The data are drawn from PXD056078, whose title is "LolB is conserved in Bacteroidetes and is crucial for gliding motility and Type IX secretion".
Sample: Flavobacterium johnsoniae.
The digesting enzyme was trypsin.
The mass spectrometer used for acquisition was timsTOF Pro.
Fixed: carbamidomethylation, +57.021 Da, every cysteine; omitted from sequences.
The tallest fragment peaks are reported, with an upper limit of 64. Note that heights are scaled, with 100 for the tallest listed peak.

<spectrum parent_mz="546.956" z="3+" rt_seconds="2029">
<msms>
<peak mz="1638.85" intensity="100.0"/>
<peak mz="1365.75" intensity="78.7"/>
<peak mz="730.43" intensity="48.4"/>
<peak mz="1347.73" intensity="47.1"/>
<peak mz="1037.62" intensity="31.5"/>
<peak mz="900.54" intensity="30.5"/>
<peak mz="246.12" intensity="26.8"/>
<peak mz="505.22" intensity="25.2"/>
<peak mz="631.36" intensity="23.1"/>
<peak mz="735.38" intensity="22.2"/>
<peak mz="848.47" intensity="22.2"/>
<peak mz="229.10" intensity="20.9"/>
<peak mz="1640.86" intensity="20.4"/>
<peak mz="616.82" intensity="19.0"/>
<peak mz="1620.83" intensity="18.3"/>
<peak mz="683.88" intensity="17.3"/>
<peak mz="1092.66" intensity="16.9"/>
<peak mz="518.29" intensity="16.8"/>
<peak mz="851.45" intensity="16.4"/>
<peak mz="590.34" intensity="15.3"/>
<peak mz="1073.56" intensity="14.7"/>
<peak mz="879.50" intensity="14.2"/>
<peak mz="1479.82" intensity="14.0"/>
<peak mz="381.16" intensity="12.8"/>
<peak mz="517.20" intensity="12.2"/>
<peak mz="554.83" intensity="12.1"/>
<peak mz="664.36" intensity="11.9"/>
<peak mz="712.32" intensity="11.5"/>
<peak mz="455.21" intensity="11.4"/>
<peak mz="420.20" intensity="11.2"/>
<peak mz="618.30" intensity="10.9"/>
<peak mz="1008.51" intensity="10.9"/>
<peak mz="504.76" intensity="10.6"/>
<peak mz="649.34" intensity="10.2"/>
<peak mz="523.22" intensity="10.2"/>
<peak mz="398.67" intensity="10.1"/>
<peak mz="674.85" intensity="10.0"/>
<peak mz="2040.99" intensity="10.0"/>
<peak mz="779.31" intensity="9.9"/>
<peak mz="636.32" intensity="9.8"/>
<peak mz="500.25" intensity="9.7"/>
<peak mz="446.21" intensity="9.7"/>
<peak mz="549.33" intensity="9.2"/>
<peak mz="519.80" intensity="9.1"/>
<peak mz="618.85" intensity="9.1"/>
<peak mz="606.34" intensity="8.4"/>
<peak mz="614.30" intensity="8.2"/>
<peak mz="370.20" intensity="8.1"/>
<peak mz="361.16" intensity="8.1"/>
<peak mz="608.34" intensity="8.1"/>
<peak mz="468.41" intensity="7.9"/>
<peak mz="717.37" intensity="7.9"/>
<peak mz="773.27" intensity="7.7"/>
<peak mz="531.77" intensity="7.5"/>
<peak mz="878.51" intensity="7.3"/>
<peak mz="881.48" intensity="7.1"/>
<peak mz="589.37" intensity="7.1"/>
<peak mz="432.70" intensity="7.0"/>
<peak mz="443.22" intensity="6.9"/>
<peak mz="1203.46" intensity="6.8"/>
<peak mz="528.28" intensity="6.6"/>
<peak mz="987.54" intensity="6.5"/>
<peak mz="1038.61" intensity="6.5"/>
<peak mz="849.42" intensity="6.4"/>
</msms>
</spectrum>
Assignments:
518.29,y4
631.36,y5
730.43,y6
900.54,y8
554.83,y10++
618.85,y11++
1365.75,y12
398.67,b7++
455.21,b8++
1008.51,b9
504.76,b9++
1347.73,y12-H2O
674.85,y12-NH3++
361.16,b6-H2O++
779.31,b7-NH3
446.21,b8-H2O++
616.82,b11-H2O++
246.12,a2
1638.85,parent
Hits:
  CIEQAHGIVLEELK 99%
Chemical formula: C71H119N19O23S
Theoretical neutral mass: 1637.8447 Da
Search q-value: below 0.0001
Protein match: ATP-dependent Clp protease ATP-binding subunit ClpX (clpX, A0A1J7BT48)
Location: 33-46
Protein's organism: Flavobacterium johnsoniae
Order not shown by the fragments: C1-I2, A5-H6, E11-K14